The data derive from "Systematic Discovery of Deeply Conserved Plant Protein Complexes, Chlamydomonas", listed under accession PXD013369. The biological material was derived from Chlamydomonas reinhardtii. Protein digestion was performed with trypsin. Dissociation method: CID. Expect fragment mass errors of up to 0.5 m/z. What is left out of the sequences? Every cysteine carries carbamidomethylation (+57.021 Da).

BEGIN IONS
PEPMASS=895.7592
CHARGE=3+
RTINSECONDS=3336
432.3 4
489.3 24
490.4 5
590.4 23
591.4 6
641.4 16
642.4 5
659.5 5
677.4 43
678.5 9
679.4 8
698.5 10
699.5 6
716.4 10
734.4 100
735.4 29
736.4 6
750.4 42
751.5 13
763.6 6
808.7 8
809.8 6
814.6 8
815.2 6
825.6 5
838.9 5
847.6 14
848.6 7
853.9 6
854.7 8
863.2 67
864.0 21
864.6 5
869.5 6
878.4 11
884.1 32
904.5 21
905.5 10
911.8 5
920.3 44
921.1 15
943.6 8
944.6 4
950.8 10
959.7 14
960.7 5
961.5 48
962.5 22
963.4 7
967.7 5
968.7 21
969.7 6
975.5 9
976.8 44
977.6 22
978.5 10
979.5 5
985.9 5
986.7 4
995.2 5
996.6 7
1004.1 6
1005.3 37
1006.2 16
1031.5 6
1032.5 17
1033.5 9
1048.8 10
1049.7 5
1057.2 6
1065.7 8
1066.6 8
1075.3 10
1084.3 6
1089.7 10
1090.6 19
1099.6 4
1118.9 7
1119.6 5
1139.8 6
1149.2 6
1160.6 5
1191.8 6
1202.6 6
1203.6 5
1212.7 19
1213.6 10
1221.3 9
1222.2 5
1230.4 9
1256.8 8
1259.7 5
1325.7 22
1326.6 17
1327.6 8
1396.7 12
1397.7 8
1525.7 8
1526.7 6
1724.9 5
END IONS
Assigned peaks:
432.3 → y3 +QER
489.3 → y4 +G
590.4 → y5 +T
677.4 → y6 +S
734.4 → y7 +G
847.6 → y8 +L
904.5 → y9 +G
961.5 → y10 +G
1032.5 → y11 +A
1160.6 → y12 +Q
854.7 → y17(2+)
968.7 → y19(2+) +PM
1004.1 → y20(2+) +A
1084.3 → y21(2+) +C
1230.4 → y23(2+) +YE
750.4 → b6
1065.7 → b9 +PMS
1212.7 → b10 +F
1325.7 → b11 +I
1396.7 → b12 +A
1525.7 → b13 +E
1724.9 → b15 +QA
863.2 → b15(2+)
976.8 → b18(2+) +GGL
1005.3 → b19(2+) +G
1048.8 → b20(2+) +S
1191.8 → b23(2+) +TGQ
659.5 → y6-H2O
716.4 → y7-H2O
943.6 → y10-H2O
959.7 → y19-H2O(2+)
1221.3 → y23-H2O(2+)
967.7 → b18-H2O(2+)
920.3 → y18(2+) or b17(2+)
490.4 → y4 M+1
591.4 → y5 M+1
678.5 → y6 M+1
735.4 → y7 M+1
751.5 → b6 M+1
848.6 → y8 M+1
905.5 → y9 M+1
962.5 → y10 M+1
1033.5 → y11 M+1
1213.6 → b10 M+1
1326.6 → b11 M+1
1397.7 → b12 M+1
1526.7 → b13 M+1
Suggested sequence: LLYECAPMSFIAEQAGGLGSTGQER
Reliability: 0.99
Mods: only the fixed ones
Monoisotopic mass: 2684.2574 Da
Share of listed intensity explained: 66%
Precursor neutral mass: 2684.256 Da
Order not fixed by the main ion series: Y3-E4, P7-M8, E24-R25